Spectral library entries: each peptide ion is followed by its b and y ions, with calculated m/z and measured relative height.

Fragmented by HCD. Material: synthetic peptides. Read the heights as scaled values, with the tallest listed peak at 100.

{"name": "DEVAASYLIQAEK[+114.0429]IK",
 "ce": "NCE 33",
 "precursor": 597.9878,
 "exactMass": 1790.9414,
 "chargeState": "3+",
 "mz": [147.113,245.077,260.197,344.145,415.182,415.740,472.282,486.219,502.335,573.251,631.377,653.872,702.414,724.909,736.315,830.473,849.399,943.557,1056.641,1219.704,1306.737,1377.774],
 "intensity": [11.00,100.00,7.00,24.00,10.00,3.00,3.00,5.00,15.00,3.00,27.00,2.00,62.99,3.00,4.00,74.02,3.00,66.02,29.00,9.00,5.00,4.00],
 "assignment": ["y1","b2","y2","b3","b4","y6++","y7++","b5","y3","b6","y4","y10++","y5","y12++","b7","y6","b8","y7","y8","y9","y10","y11"]}

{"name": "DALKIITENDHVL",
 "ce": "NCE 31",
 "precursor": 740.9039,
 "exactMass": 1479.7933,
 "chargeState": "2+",
 "mz": [132.102,187.071,231.170,300.155,368.229,428.250,483.256,541.334,557.293,591.330,597.299,625.822,647.872,654.419,675.357,683.390,726.342,755.466,827.389,940.473,998.552,1053.557,1113.579,1181.652,1250.638],
 "intensity": [6.00,23.00,7.00,24.00,16.00,18.99,5.00,52.00,2.00,26.00,8.00,100.00,10.00,18.01,40.99,8.00,11.00,3.00,37.01,56.01,3.00,50.00,32.01,15.00,5.00],
 "assignment": ["y1","b2","y2","b3","y3","b4","y4","b5","b10++","y10++","y5","b11++","y11++","b6","b12++","y12++","y6","b7","y7","y8","b9","y9","b10","y10","b11"]}

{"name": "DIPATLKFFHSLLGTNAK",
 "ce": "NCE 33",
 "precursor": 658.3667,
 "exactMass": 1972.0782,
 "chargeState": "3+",
 "mz": [147.113,218.150,229.118,326.171,332.193,433.241,470.764,490.262,544.298,603.346,617.833,681.880,716.430,738.422,739.435,788.946,803.462,824.464,872.991,940.521,1087.589,1234.658,1362.753],
 "intensity": [20.00,17.15,25.73,5.72,17.15,8.58,14.29,57.15,8.58,57.15,14.29,42.88,34.31,25.73,8.58,62.88,82.92,60.04,100.00,31.44,25.73,31.44,8.58],
 "assignment": ["y1","y2","b2","b3","y3","y4","y9++","y5","y10++","y6","y11++","y12++","y7","y13++","b7","y14++","y8","y15++","y16++","y9","y10","y11","y12"]}

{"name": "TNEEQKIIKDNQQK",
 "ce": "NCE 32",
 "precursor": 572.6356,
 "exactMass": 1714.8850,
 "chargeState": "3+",
 "mz": [147.113,216.098,275.171,345.140,380.701,403.230,437.243,474.183,493.785,517.273,557.833,600.317,602.242,621.862,632.300,657.338,686.383,721.368,730.337,750.904,760.395,785.397,807.926,843.421,873.479,956.505,986.563,1114.658],
 "intensity": [11.00,39.99,6.00,10.00,12.00,3.00,10.00,4.00,7.00,20.00,13.00,3.00,5.00,15.00,37.01,3.00,36.01,2.00,8.00,100.00,45.00,2.00,41.99,13.00,35.01,5.00,18.01,5.00],
 "assignment": ["y1","b2","y2","b3","y6++","y3","y7++","b4","y8++","y4","y9++","b10++","b5","y10++","y5","b11++","y11++","b12++","b6","y12++","y6","b13++","y13++","b7","y7","b8","y8","y9"]}

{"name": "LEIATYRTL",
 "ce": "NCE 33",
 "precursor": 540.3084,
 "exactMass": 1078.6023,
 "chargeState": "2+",
 "mz": [132.102,243.134,356.218,389.251,552.314,653.362,724.399,837.483,948.515,966.525],
 "intensity": [5.00,83.01,6.00,5.00,18.99,52.98,97.02,100.00,7.00,22.00],
 "assignment": ["y1","b2","b3","y3","y4","y5","y6","y7","b8","y8"]}

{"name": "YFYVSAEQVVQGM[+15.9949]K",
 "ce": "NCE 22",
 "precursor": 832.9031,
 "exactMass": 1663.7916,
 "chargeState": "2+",
 "mz": [147.113,294.148,311.139,351.170,474.202,479.228,546.771,573.271,578.297,596.306,660.303,677.365,677.837,731.340,751.371,805.424,860.383,934.466,988.441,1005.503,1087.510,1092.535,1186.578,1191.604,1314.636,1354.667,1371.658,1518.693],
 "intensity": [10.00,3.00,54.00,42.99,77.00,39.99,3.00,29.00,26.00,4.00,10.00,15.00,37.01,8.00,4.00,23.00,9.00,32.01,9.00,32.01,15.00,100.00,13.00,35.01,10.00,23.00,1.00,5.00],
 "assignment": ["y1","y2","b2","y3","b3","y4","y10++","b4","y5","y11++","b5","y6","y12++","b6","y13++","y7","b7","y8","b8","y9","b9","y10","b10","y11","b11","y12","b12","b13"]}

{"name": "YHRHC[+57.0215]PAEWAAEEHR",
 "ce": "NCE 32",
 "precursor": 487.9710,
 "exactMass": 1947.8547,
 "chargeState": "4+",
 "mz": [156.593,175.119,221.114,285.635,301.130,312.178,321.154,356.672,377.664,399.188,426.190,441.220,457.231,461.709,526.230,570.263,594.290,598.278,619.270,641.300,654.788,690.307,712.337,754.320,754.828,898.417,1051.453],
 "intensity": [5.00,24.00,3.00,2.00,9.00,38.99,18.01,5.00,16.00,2.00,5.00,34.01,7.00,25.00,100.00,62.99,12.00,14.00,47.00,72.02,56.98,14.00,24.00,13.00,2.00,8.00,8.00],
 "assignment": ["y2++","y1","y3++","y4++","b2","y2","y5++","y6++","b5++","y10+++","b6++","y3","b3","b7++","b8++","y4","b4","y10++","b9++","y5","b10++","b11++","y6","b5","b12++","y7","b8"]}

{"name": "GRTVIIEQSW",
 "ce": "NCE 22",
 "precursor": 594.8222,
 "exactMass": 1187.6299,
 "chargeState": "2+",
 "mz": [205.097,214.130,292.129,385.232,414.246,420.188,449.261,492.777,527.330,549.230,640.414,662.314,769.457,775.398,897.515,975.515,984.547],
 "intensity": [68.02,2.00,93.99,7.00,10.00,18.01,10.00,30.00,41.99,21.00,77.00,17.00,41.99,5.00,100.00,1.00,75.98],
 "assignment": ["y1","b2","y2","b7++","b4","y3","b8++","b9++","b5","y4","b6","y5","b7","y6","b8","y8","b9"]}

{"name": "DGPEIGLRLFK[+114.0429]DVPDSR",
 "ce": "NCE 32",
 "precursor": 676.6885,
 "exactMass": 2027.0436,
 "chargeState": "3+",
 "mz": [173.056,175.119,262.151,270.108,399.151,474.231,512.235,539.270,573.299,673.862,688.326,730.404,758.915,815.457,838.442,879.979,928.505,951.526,1077.532,1098.594,1190.616],
 "intensity": [1.00,3.00,47.00,6.00,14.00,18.01,4.00,1.00,17.00,5.00,8.00,9.00,100.00,47.00,2.00,22.00,8.00,2.00,2.00,27.00,1.00],
 "assignment": ["b2","y1","y2","b3","b4","y4","b5","y8++","y5","y10++","y6","y11++","y12++","y13++","b8","y14++","y15++","b9","y8","b10","y9"]}

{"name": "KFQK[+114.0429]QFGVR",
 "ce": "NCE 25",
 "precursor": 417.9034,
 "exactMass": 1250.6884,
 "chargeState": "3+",
 "mz": [175.119,239.642,274.187,276.171,323.687,331.209,387.716,404.229,424.741,461.251,478.277,488.770,562.304,606.336,646.367,774.426,848.474],
 "intensity": [14.00,6.00,5.00,8.00,15.00,81.01,7.00,25.00,16.00,8.00,100.00,2.00,5.00,30.00,7.00,8.00,3.00],
 "assignment": ["y1","y4++","y2","b2","b4++","y3","b5++","b3","y6++","b6++","y4","y7++","y8++","y5","b4","b5","y6"]}

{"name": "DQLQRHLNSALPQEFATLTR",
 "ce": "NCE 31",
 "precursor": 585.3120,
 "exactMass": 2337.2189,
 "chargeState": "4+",
 "mz": [175.119,244.093,276.167,389.251,446.243,490.298,503.265,531.783,544.281,546.781,561.336,582.299,638.841,641.337,687.368,688.360,708.404,751.397,778.395,815.918,837.446,889.453,891.480,1163.592,1276.676],
 "intensity": [16.17,2.94,11.77,20.59,2.94,66.16,10.30,8.83,2.94,22.06,88.23,70.61,100.00,2.94,7.35,2.94,69.14,16.17,7.35,20.59,42.65,2.94,8.83,5.88,14.71],
 "assignment": ["y1","b2","y2","y3","b7++","y4","b8++","y9++","b14+++","b9++","y5","b10++","b11++","b5","b12++","b18+++","y6","b13++","b6","b14++","y7","b15++","b7","b10","b11"]}